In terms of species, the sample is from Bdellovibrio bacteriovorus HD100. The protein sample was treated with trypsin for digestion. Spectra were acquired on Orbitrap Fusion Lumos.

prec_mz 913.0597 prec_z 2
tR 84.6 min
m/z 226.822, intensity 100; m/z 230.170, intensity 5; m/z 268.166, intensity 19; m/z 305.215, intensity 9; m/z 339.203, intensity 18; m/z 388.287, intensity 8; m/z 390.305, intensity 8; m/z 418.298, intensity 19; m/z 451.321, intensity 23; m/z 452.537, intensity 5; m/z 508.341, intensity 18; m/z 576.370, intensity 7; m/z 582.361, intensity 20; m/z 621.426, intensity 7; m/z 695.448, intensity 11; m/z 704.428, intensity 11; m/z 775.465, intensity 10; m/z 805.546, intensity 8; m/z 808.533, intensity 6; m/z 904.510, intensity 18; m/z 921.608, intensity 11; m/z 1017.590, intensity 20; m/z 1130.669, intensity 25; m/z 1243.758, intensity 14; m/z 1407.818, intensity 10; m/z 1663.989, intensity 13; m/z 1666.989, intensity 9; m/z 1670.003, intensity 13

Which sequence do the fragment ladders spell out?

The 2+ precursor at m/z 913.0597 corresponds to a neutral mass of 1824.105 Da.

y ladder, read from the C-terminal end, beginning with water plus a proton (19.018):
y1 451.321: +432.303 = K(+304.21)
y2 582.361: +131.040 = M
y3 695.448: +113.087 = L/I
y4 808.533: +113.085 = L/I
y5 921.608: +113.075 = L/I
y? 1407.818: +486.210 = unidentified residues
The gap from the last y ion to the whole peptide (MH+) is 417.29, which corresponds to L/I with the terminal +304.21

The b series goes from the N-terminus, and its starting value is a proton (1.007):
b1 418.298: +417.291 = L/I with the terminal +304.21
b3 576.370: +158.072 = maybe A + S, or G + T; order not shown
b4 704.428: +128.058 = Q
b5 775.465: +71.037 = A
b6 904.510: +129.045 = E
b7 1017.590: +113.080 = L/I
b8 1130.669: +113.079 = L/I
b9 1243.758: +113.089 = L/I
Whole peptide (MH+, less water) minus the last b ion: 563.34 = maybe K(+304.21) + M; order not shown

These steps get as far as (tmtpro)-L[158.072]QAELLLMK(tmtpro), leaving the gaps open. L is written for L/I.

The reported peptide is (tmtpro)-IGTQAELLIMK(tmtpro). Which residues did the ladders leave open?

158.072: GT, 158.069 by calculation
The peptide's calculated mass is 1824.104 Da.

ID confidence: firm, 99%
What each peak is:
m/z 1130.669: b8
m/z 451.321: y1
m/z 582.361: y2
m/z 1017.590: b7
m/z 418.298: b1
m/z 904.510: b6
m/z 1243.758: b9
m/z 921.608: y5
m/z 704.428: b4
m/z 695.448: y3
m/z 775.465: b5
m/z 1407.818: y10
m/z 305.215: whole tag
m/z 390.305: a1
m/z 576.370: b3
m/z 808.533: y4